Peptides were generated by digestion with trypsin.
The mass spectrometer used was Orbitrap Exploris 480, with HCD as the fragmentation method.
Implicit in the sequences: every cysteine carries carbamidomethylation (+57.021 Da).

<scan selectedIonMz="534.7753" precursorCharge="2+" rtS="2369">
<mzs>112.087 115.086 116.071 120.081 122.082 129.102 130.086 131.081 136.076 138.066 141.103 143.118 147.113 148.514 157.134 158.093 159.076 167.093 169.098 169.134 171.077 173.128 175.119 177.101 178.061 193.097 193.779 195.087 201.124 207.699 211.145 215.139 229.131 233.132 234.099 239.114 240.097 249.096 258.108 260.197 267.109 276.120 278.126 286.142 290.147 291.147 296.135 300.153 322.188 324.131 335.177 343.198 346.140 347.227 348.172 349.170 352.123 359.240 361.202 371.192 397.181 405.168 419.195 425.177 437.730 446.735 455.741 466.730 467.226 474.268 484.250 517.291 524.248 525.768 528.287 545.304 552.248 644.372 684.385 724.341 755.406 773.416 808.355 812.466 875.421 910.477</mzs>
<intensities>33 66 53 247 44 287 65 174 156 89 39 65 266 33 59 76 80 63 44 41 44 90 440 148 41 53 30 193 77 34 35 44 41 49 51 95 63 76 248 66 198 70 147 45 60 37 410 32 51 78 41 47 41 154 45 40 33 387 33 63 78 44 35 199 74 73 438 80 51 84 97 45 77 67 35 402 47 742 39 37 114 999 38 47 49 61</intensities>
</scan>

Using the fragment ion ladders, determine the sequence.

In neutral form, the 2+ precursor at m/z 534.7753 has a mass of 1067.536 Da.

The y ladder begins at 19.018 (water plus a proton) and is read from the C-terminus:
y1 175.119: +156.101 = R
y3 359.240: +184.121 = a gap that could be A + L/I
y4 474.268: +115.028 = D
y5 545.304: +71.036 = A
y6 644.372: +99.068 = V
y7 773.416: +129.044 = E
y8 910.477: +137.061 = H
Intact peptide (MH+) less the final y ion: 158.07 = a gap that could be A + S, or G + T

For the b series, read from the N-terminus and start from a proton (1.007):
b2 159.076: +158.069 = a gap that could be A + S, or G + T
b3 296.135: +137.059 = H
b4 425.177: +129.042 = E
b5 524.248: +99.071 = V

That gives <158.069>HEVAD<184.121>R; these steps do not settle the rest.

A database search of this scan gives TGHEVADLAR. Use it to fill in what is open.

158.069: TG, 158.069 by calculation
184.121: LA, 184.121 by calculation
Total: 1067.536 Da calculated, 1067.536 Da from the precursor.

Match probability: 99%
Peaks accounted for: 112.087 = immonium R-NH3, 131.081 = a2, 158.093 = y1-NH3, 159.076 = b2, 167.093 = internal-GH-CO, 175.119 = y1, 195.087 = internal-GH, 229.131 = y2-NH3, 239.114 = internal-HE-CO, 249.096 = internal-HE-H2O, 267.109 = internal-HE, 278.126 = b3-H2O, 286.142 = internal-VAD, 296.135 = b3, 300.153 = internal-EVA, 324.131 = internal-GHE, 359.240 = y3, 371.192 = internal-ADLA, 397.181 = a4, 425.177 = b4, 446.735 = y8-H2O 2+, 455.741 = y8 2+, 474.268 = y4, 484.250 = y9 2+, 524.248 = b5, 525.768 = parent-H2O 2+, 545.304 = y5, 644.372 = y6, 755.406 = y7-H2O, 773.416 = y7, 910.477 = y8